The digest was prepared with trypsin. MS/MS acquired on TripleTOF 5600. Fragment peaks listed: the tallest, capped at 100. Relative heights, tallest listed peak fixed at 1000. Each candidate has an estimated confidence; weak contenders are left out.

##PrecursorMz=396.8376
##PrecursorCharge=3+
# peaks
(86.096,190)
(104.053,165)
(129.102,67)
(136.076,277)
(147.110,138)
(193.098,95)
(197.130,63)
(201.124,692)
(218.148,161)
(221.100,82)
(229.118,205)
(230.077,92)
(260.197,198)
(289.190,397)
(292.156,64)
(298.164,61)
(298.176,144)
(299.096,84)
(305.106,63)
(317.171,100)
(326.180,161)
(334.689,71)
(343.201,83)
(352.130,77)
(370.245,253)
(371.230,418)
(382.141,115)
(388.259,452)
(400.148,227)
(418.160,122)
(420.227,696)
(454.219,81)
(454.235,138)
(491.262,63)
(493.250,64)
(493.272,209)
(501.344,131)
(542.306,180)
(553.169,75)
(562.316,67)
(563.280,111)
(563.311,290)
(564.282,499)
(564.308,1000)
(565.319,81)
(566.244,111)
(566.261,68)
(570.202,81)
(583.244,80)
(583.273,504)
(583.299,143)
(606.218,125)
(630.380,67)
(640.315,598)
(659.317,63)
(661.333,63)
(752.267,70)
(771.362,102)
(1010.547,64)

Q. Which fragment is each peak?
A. 420.227 y_4, 201.124 y_2-NH3, 640.315 y_6, 289.190 y_3, 136.076 Imm-Y, 400.148 b_4-H2O, 104.053 Imm-M, 218.148 y_2, 583.299 y_5, 606.218 b_6, 418.160 b_4, 771.362 y_7, 230.077 b_2, 299.096 b_3-H2O, 752.267 b_7-NH3, 566.261 y_5-NH3, 129.102 y_1-H2O

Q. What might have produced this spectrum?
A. DNSTMGYMAAK - 99%

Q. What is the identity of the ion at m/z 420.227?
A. m/z 420.227 is assigned as y_4, that is, the last 4 residues (MAAK), charge 1+.

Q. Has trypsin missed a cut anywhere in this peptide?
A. The peptide contains none.

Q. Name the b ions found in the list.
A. b2, b4 and b6.